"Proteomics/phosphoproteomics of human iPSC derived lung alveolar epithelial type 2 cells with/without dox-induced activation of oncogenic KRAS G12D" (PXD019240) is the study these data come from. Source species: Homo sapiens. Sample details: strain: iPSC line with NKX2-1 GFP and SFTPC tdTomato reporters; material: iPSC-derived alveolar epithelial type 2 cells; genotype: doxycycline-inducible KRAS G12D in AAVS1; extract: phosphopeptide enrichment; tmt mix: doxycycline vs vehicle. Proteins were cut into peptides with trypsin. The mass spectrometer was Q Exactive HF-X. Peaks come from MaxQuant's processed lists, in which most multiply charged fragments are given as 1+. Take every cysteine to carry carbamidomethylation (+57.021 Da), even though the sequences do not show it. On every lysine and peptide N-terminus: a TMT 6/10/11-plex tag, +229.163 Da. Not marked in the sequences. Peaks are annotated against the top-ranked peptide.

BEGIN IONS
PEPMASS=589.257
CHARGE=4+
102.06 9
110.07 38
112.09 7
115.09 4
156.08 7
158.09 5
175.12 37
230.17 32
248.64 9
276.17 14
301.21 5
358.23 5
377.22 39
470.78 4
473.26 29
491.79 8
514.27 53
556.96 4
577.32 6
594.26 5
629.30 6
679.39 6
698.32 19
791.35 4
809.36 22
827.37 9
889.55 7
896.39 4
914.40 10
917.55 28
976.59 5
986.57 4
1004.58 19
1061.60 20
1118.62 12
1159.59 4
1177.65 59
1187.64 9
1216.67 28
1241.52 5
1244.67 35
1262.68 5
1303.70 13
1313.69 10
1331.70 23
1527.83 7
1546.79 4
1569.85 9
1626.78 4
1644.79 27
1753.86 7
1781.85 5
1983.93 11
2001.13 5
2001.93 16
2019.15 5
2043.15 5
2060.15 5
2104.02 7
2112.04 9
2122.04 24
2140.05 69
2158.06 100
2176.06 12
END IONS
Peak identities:
  175.12 y1 +R
  276.17 y2 +T
  377.22 y3 +T
  514.27 y4 +H
  629.30 y5 +D
  301.21 b1 +A
  358.23 b2 +G
  473.26 b3 +D
  917.55 b5 +SK
  1004.58 b6 +S
  1061.60 b7 +G
  1118.62 b8 +G
  158.09 y1-NH3
  248.64 y4-H2O 2+
  698.32 y6-H3PO4
  827.37 y7-H3PO4
  914.40 y8-H3PO4
  986.57 b6-H2O
  1187.64 b9-H3PO4
  1244.67 b10-H3PO4
  1331.70 b11-H3PO4
  889.55 a5
  976.59 a6
  102.06 E immonium
  110.07 H immonium
  112.09 R-NH3 immonium
  230.17 tag ion
Best match: AGDSKSGGS[Phospho]GSES[Phospho]DHTTR
Certainty: moderate, 80%
Other possibilities: AGDSKSGGSGS[Phospho]ES[Phospho]DHTTR [very low, 20%]
The fragments leave the site open.
Organism: Homo sapiens | Measured neutral mass: 2352.999 Da